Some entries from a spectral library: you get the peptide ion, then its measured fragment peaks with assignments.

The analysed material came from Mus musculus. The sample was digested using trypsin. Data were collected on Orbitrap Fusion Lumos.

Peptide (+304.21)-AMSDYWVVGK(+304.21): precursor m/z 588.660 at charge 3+
```
110.071/0.17;
120.081/0.37;
136.075/0.43 "immonium Y";
159.091/0.72 "immonium W";
169.133/0.08;
175.119/0.15;
187.086/0.07;
230.170/0.32;
232.176/0.09;
305.214/0.46 "cleaved tag";
323.225/0.20;
362.235/0.07;
376.251/0.20 "b1";
376.287/0.07;
388.287/0.17;
390.303/0.09;
404.282/0.16;
418.298/0.36;
420.240/0.07;
427.197/0.08;
451.319/1.00 "y1";
452.282/0.16;
475.319/0.45;
489.335/0.08;
508.341/0.81 "y2";
517.366/0.18;
550.387/0.11;
560.408/0.12;
564.403/0.12;
607.409/0.38 "y3";
651.435/0.08;
662.367/0.15;
676.381/0.13;
706.477/0.08 "y4";
709.350/0.73 "b4";
775.450/0.08;
844.417/0.12 "a5";
872.412/0.79 "b5";
1018.509/0.08;
1058.491/0.11 "b6"
```
ID confidence: 99%

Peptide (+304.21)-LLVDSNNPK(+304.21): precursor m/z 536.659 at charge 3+
```
110.071/0.09;
120.080/0.06;
136.075/0.05;
159.091/0.03;
173.128/0.04;
175.119/0.04;
184.071/0.03;
212.066/0.03;
212.103/0.03 "int(NP)";
213.087/0.05;
215.102/0.03 "int(VD)";
230.170/0.13;
299.098/0.04;
305.214/0.22 "cleaved tag";
323.225/0.09;
388.288/0.10;
390.303/0.11 "a1";
392.248/0.03;
418.298/0.54 "b1";
434.256/0.15;
450.317/0.03;
451.319/0.60 "y1";
461.304/0.04;
503.387/0.04 "a2";
505.330/0.05;
531.382/0.67 "b2";
533.325/0.36;
547.369/0.03;
548.372/1.00 "y2";
602.455/0.03 "a3";
628.362/0.41;
630.378/0.04;
630.450/0.26 "b3";
715.467/0.05;
743.462/0.19;
745.477/0.31 "b4";
814.498/0.06 "b5-H2O";
832.509/0.08 "b5";
842.529/0.03;
946.551/0.09 "b6"
```
ID confidence: 99%

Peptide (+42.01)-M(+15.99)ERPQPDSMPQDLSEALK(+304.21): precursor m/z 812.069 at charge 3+
```
115.086/0.06;
136.075/0.09;
159.091/0.08;
201.123/0.06 "int(LS)";
217.081/0.06 "int(SE)";
226.118/0.24 "int(PQ)";
230.169/0.19;
244.092/0.06 "int(QD)";
305.214/0.15 "cleaved tag";
324.118/0.08;
341.145/0.74 "int(QPD)";
418.298/0.08;
451.319/1.00 "y1";
454.229/0.06 "int(PQDL)";
475.196/0.08 "b3";
550.387/0.08;
564.403/0.45 "y2";
576.366/0.06;
635.440/0.30 "y3";
636.309/0.09 "b5-CH4SO";
651.435/0.12;
690.409/0.13;
700.307/0.27 "b5";
761.446/0.22;
764.482/0.12 "y4";
848.388/0.24 "b7-CH4SO";
851.513/0.20 "y5";
912.386/0.19 "b7";
935.420/0.13 "b8-CH4SO";
947.526/0.07;
981.408/0.09 "b8-H2O";
999.417/0.22 "b8";
1030.561/0.06;
1038.464/0.49;
1066.459/0.31 "b9-CH4SO";
1102.463/0.48 "a9";
1130.457/0.77 "b9";
1403.785/0.06;
1406.595/0.17 "b12-CH4SO";
1470.591/0.11 "b12"
```
ID confidence: 99%

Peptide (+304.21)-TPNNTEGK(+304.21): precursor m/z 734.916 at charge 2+
```
148.846/0.13;
148.856/0.20;
148.874/0.32;
148.884/0.20;
148.894/0.11;
148.903/0.11;
230.170/0.67;
232.176/0.11;
248.193/0.14;
305.214/0.53 "cleaved tag";
362.236/0.10;
378.267/0.13 "a1";
406.261/0.32 "b1";
451.319/0.53 "y1";
456.251/0.18;
484.283/0.12;
485.267/0.22;
508.340/0.14 "y2";
545.300/0.11;
552.367/0.10;
572.851/0.24;
609.387/0.31;
644.367/0.09;
704.407/0.34;
704.898/0.17;
725.910/0.23 "prec-H2O^2";
738.431/0.20 "y4";
825.462/0.20;
924.530/0.24;
987.570/0.17;
989.576/0.10;
990.575/0.12;
995.566/0.11;
1063.567/0.28 "y7";
1103.599/0.11;
1234.657/0.11;
1247.669/0.20;
1251.676/0.76;
1277.674/0.10;
1294.690/1.00
```
ID confidence: 95%